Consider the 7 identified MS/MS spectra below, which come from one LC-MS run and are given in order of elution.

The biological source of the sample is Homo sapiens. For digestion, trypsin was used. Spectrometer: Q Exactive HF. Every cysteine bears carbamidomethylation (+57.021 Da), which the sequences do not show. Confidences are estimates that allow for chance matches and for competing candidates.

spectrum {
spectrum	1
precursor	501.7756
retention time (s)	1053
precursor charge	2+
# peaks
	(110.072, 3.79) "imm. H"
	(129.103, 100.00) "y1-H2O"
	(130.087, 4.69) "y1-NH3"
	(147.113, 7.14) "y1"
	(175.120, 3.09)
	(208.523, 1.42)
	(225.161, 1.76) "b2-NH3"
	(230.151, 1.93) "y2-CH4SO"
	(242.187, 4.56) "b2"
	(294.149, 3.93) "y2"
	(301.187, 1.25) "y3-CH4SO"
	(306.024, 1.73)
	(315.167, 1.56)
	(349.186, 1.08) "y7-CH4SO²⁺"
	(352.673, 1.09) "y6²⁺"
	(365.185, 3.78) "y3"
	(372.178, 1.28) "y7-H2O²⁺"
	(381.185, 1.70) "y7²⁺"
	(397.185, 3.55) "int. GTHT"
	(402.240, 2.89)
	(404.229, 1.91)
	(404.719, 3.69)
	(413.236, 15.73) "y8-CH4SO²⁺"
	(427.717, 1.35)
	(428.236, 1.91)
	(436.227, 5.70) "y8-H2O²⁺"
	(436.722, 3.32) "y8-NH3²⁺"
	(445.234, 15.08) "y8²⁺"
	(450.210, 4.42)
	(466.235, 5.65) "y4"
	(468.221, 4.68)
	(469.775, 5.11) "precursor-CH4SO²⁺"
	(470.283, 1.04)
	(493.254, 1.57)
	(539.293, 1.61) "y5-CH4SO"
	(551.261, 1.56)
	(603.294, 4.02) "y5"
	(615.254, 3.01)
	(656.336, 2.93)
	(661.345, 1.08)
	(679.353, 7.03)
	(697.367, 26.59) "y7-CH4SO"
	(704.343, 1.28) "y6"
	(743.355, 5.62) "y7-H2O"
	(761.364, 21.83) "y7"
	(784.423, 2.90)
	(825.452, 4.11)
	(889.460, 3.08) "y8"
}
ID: IKGTHTAM[Oxidation]K
Est. probability: 99%
Alternatives: none close
Monoisotopic mass: 1001.5328 Da | Residues whose order the peaks leave open: none

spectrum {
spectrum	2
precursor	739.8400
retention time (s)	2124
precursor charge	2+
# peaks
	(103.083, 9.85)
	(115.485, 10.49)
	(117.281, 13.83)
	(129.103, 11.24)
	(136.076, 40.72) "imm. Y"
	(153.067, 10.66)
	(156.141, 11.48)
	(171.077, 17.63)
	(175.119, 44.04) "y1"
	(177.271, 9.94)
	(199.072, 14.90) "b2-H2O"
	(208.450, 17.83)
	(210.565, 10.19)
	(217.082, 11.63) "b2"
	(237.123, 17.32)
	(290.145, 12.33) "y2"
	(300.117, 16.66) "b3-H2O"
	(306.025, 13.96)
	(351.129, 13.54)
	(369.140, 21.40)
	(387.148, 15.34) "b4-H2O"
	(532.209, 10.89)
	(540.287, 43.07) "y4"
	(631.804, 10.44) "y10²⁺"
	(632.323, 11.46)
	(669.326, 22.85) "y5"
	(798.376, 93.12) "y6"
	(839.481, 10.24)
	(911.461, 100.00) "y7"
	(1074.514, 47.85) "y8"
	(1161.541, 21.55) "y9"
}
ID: ESTSYIEEHIDR
Est. probability: 99%
Alternatives: none close
Monoisotopic mass: 1477.6685 Da | Residues whose order the peaks leave open: E1-S2, H9-I10

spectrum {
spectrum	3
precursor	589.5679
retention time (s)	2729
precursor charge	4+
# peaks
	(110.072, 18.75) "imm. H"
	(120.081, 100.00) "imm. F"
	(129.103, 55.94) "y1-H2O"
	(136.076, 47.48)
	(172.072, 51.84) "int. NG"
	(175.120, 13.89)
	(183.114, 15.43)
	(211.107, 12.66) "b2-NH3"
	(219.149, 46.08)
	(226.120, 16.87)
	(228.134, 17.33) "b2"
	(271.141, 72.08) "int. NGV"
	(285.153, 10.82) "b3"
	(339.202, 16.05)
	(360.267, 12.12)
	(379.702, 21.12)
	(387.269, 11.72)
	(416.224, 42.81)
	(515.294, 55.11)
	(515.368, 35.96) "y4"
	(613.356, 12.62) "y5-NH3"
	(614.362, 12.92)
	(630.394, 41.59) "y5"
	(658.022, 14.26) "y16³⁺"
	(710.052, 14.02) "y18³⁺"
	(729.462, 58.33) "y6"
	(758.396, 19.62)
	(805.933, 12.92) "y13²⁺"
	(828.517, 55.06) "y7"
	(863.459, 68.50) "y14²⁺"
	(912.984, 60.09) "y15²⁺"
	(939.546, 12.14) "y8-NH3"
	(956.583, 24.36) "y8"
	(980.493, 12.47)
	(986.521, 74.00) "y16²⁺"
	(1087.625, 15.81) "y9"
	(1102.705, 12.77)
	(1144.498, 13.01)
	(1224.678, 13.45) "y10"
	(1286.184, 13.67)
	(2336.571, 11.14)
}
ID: INGVFVDKEEHMQVVDLVRK
Est. probability: 99%
Alternatives: none close
Monoisotopic mass: 2354.2417 Da | Residues whose order the peaks leave open: I1-N2, K8-E10, L17-K20

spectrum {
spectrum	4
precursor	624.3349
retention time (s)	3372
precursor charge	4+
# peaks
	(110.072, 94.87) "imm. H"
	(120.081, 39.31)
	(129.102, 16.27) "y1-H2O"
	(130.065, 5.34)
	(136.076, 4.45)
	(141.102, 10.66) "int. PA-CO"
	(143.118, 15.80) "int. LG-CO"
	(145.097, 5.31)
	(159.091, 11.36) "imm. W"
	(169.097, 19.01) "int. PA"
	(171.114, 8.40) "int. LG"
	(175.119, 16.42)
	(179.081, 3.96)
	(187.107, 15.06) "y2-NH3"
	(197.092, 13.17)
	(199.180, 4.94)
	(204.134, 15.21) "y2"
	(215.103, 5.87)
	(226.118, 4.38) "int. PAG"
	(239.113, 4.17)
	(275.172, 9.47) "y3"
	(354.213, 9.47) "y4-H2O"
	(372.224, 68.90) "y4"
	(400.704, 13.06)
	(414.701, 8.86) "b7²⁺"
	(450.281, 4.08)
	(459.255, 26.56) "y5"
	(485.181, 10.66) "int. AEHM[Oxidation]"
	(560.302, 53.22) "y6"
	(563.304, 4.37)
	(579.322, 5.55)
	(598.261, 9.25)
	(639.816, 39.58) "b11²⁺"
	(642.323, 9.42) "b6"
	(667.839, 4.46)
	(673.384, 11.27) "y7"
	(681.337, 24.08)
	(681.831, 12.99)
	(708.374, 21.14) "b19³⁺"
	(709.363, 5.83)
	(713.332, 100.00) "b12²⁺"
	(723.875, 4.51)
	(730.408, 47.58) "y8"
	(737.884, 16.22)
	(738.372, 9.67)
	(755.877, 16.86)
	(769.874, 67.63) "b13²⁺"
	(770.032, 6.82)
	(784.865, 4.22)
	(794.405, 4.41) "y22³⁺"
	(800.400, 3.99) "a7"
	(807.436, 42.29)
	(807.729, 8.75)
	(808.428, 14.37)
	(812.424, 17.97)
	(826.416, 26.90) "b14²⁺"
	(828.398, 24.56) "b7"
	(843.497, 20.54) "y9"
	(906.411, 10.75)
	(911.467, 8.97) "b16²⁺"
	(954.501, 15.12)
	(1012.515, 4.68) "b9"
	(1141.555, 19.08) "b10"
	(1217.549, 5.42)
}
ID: LARDEGWLAEHM[Oxidation]LILGITSPAGK
Est. probability: 99%
Alternatives: none close
Monoisotopic mass: 2493.3050 Da | Residues whose order the peaks leave open: A2-G6, L8-A9, G22-K23

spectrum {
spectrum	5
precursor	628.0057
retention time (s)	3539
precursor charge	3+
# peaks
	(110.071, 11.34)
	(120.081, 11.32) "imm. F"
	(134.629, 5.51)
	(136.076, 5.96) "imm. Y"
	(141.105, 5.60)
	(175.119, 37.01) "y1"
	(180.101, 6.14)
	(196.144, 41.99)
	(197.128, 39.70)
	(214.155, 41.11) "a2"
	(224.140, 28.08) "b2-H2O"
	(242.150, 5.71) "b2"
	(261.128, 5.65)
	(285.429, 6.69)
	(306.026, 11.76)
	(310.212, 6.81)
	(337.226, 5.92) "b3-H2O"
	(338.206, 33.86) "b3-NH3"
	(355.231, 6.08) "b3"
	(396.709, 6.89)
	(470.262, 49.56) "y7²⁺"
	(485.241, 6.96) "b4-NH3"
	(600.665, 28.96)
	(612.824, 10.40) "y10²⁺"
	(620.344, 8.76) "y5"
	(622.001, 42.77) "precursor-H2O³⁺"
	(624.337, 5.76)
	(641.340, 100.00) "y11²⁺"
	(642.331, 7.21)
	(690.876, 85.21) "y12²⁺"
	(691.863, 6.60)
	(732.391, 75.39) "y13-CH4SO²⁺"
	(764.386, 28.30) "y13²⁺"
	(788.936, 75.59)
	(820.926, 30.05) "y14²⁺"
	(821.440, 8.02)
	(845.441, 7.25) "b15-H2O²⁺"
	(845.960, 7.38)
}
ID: QLLM[Oxidation]VGGLDRYFQVAR
Est. probability: 99%
Alternatives: none close
Monoisotopic mass: 1880.9931 Da | Residues whose order the peaks leave open: Q1-L2, G7-D9, R10-Y11, F12-A15

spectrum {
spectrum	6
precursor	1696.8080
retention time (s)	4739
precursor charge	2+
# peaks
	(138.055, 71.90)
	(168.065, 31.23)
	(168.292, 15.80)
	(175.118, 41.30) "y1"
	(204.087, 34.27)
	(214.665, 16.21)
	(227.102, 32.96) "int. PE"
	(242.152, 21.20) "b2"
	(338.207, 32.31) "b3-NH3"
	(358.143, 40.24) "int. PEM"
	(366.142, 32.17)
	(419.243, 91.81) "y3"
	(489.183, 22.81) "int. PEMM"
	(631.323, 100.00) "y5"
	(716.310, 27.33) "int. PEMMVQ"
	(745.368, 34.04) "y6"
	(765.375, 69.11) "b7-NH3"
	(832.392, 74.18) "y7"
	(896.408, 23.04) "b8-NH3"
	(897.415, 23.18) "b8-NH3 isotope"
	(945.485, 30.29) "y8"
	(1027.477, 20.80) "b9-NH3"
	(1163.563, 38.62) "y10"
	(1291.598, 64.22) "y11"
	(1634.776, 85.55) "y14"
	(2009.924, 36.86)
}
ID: QLLSNPEMMVQIMENPFVQSMLSNPDLMR
Est. probability: 90%
Alternatives: none close
Monoisotopic mass: 3391.6107 Da | Residues whose order the peaks leave open: Q1-L2, L3-N15, P16-V18, S20-M21, P25-D26, L27-M28

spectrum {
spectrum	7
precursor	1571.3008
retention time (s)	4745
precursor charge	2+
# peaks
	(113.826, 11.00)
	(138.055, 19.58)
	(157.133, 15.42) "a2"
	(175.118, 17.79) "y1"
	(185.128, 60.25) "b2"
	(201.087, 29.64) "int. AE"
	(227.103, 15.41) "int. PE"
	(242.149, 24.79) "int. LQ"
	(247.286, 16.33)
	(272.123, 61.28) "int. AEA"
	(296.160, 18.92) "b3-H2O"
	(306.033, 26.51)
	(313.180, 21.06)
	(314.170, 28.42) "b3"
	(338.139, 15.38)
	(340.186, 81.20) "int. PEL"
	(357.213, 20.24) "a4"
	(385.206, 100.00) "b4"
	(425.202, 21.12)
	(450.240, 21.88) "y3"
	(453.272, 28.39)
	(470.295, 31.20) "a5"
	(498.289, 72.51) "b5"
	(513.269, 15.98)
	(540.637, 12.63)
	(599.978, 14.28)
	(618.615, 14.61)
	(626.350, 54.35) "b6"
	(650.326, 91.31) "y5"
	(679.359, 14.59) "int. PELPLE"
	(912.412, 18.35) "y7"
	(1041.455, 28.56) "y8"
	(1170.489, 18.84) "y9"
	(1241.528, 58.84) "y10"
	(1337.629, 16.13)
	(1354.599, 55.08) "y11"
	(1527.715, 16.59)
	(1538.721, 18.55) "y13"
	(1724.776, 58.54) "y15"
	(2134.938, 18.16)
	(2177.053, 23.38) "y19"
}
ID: LAEALQPELPLELGEAILAEEFDAEFQR
Est. probability: 99%
Alternatives: none close
Monoisotopic mass: 3140.5918 Da | Residues whose order the peaks leave open: L1-A2, P7-L9, P10-L13, G14-E15, A16-I17, F22-D23, A24-E25, F26-Q27